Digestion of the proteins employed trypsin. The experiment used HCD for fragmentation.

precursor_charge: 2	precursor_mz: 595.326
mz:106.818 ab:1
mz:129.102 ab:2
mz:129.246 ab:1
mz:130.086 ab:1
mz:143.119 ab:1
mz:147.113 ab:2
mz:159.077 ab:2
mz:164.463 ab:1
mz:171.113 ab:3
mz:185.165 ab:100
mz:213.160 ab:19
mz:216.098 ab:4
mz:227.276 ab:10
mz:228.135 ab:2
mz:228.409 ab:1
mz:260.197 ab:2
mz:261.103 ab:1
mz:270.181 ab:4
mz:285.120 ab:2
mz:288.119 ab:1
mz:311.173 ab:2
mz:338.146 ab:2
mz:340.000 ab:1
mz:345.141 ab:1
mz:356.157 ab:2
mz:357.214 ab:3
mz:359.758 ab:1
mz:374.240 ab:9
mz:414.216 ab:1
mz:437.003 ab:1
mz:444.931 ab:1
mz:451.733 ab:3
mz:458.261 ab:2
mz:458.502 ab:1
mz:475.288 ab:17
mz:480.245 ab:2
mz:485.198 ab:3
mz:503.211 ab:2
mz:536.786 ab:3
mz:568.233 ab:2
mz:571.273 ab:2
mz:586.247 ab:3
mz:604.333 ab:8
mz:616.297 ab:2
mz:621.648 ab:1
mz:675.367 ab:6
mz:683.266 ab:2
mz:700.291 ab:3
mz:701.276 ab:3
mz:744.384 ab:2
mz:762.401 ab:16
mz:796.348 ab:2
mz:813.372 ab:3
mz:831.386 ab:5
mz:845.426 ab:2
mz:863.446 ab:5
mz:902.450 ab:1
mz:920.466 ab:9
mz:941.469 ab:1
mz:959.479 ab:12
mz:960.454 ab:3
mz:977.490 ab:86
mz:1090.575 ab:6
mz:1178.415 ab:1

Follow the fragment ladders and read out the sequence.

The precursor has m/z 595.326 and charge 2+, which gives a neutral mass of 1188.637 Da.

y series (read from the C-terminus; start 19.018, water plus a proton):
y1 147.113: +128.095 = K
y2 260.197: +113.084 = L/I
y3 374.240: +114.043 = N
y4 475.288: +101.048 = T
y5 604.333: +129.045 = E
y6 675.367: +71.034 = A
y7 762.401: +87.034 = S
y8 863.446: +101.045 = T
y9 920.466: +57.020 = G
y10 977.490: +57.024 = G
y11 1090.575: +113.085 = L/I
Whole peptide (MH+) minus the last y ion: 99.07 = V

b fragments, read from the N-terminus, starting with one proton (1.007):
b2 213.160: +212.153 = possibly L/I + V
b3 270.181: +57.021 = G

Answer: the peptide is VIGGTSAETNLK, with calculated mass 1188.635 Da. The steps do not tell L from I, so the letters chosen there are not shown by the ladders.

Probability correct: 0.99
Assignments:
185.17,a(2)
977.49,y(10)
213.16,b(2)
475.29,y(4)
762.40,y(7)
959.48,y(10)-H2O
920.47,y(9)
374.24,y(3)
604.33,y(5)
1090.58,y(11)
675.37,y(6)
863.45,y(8)
216.10,int TN
270.18,b(3)
451.73,y(9)-H2O^2
171.11,int IG
357.21,y(3)-NH3
536.79,y(11)-H2O^2
458.26,y(4)-NH3
260.20,y(2)
147.11,y(1)
129.10,y(1)-H2O
159.08,int GT
744.38,y(7)-H2O
228.14,int NL
480.25,y(10)-H2O^2
902.45,y(9)-H2O
288.12,int SAE
345.14,int ETN
130.09,y(1)-NH3
143.12,int IG-CO